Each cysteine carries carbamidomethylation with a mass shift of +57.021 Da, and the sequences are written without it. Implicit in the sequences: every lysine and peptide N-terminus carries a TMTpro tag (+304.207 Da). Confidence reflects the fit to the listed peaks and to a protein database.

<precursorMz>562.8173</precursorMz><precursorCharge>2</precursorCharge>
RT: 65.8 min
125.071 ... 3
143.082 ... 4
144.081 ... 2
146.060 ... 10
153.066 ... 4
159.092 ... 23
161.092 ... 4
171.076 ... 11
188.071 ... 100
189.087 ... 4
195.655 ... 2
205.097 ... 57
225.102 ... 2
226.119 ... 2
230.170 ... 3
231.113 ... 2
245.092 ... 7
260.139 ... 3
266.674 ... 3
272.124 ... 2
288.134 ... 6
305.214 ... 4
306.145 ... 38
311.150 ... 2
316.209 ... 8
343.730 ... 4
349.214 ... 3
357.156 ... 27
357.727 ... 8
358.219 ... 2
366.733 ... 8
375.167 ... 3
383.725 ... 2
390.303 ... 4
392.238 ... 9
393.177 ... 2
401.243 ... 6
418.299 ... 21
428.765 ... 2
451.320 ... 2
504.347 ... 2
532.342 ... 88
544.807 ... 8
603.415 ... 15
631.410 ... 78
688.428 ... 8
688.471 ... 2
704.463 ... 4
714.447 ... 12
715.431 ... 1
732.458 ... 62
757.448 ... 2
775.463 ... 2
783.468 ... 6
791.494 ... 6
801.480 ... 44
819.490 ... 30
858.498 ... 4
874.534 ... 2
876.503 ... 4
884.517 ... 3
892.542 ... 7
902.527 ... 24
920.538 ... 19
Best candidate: LNVTSTW (99%)
Molecular formula: C45[13C]7H82N10[15N]2O15
Theoretical neutral mass: 1123.6198 Da
Precursor mass error: +0.2 ppm
Intensity explained: 68%
Backbone bonds with an ion: 6 of 6
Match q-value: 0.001
Species: Mus musculus
Neutral mass: 1123.620 Da
Explained peaks:
imm(W) 159.09
internal TS-CO 161.09
internal TS-H2O 171.08
internal TS 189.09
y1 205.10
y2-H2O 288.13
whole tag 305.21
y2 306.15
y3-H2O 375.17
a1 390.30
y3 393.18
b1 418.30
a2 504.35
b2 532.34
a3 603.42
b3 631.41
a4 704.46
b4-H2O 714.45
b4-NH3 715.43
b4 732.46
a5 791.49
b5-H2O 801.48
b5 819.49
a6 892.54
b6-H2O 902.53
b6 920.54

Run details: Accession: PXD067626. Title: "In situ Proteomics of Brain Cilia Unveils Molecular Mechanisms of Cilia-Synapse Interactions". The sample derives from Mus musculus. Conditions of this sample: extract: streptavidin-enriched biotinylated proteins; fraction: fraction 7. The digestion used trypsin. Fragmentation mode: HCD.